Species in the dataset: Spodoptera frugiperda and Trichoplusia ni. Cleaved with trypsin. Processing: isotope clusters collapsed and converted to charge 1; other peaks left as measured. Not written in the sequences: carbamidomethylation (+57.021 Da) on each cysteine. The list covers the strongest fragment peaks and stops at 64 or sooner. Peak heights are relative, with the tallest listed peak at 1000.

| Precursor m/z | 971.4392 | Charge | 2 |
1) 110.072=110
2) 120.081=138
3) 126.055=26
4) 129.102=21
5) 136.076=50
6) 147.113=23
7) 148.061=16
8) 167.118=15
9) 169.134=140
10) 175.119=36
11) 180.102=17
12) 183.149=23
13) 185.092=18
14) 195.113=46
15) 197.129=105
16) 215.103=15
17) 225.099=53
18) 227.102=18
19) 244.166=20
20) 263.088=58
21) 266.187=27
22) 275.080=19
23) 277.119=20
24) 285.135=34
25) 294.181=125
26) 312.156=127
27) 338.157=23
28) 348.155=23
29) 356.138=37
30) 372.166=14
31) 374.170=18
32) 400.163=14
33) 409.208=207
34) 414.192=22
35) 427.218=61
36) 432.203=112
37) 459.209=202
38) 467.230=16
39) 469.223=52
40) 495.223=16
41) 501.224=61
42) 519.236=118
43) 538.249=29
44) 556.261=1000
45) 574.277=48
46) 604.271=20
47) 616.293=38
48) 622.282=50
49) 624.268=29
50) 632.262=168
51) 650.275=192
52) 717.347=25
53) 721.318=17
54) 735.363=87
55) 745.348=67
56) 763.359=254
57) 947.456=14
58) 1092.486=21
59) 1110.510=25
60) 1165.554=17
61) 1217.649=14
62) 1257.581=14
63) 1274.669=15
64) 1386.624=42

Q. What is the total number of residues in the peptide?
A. The peptide is 16 residues long.

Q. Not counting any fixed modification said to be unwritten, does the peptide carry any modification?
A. Nope.

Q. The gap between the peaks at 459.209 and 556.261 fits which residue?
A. Here the gap is 97.052, a match for proline (P) with its residue mass of 97.053.

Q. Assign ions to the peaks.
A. 148.061 = y1, 263.088 = y2, 459.209 = y4, 556.261 = y5, 432.203 = b3, 519.236 = b4, 650.275 = b5, 763.359 = b6, 1110.510 = b9, 1257.581 = b10, 1386.624 = b11, 538.249 = y5-H2O, 414.192 = b3-H2O, 501.224 = b4-H2O, 632.262 = b5-H2O, 745.348 = b6-H2O, 622.282 = a5, 735.363 = a6, 167.118 = internal PP-CO, 169.134 = internal PV-CO, 185.092 = internal PS, 195.113 = internal PP, 197.129 = internal PV, 215.103 = internal VD, 225.099 = internal HS, 227.102 = internal EP, 277.119 = internal FE, 285.135 = internal FH, 294.181 = internal PPV, 312.156 = internal PVD, 348.155 = internal PSY, 356.138 = internal HSM, 372.166 = internal FHS, 374.170 = internal FEP, 409.208 = internal PPVD, 469.223 = internal HSMI, 495.223 = internal PSYF, 624.268 = internal PSYFE, 721.318 = internal PSYFEP, 110.072 = Imm-H, 120.081 = Imm-F, 136.076 = Imm-Y

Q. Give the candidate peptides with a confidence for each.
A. FFHSMIPSYFEPPVDE
Estimated probability: 0.99
Not ruled out: none in contention

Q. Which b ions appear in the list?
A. b3, b4, b5, b6, b9, b10 and b11.

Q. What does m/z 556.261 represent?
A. The ion y5 gives the peak at m/z 556.261; it corresponds to the last 5 residues (PPVDE), charge 1+.

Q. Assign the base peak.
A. You are looking at y5 at m/z 556.261, which corresponds to the last 5 residues (PPVDE), charge 1+.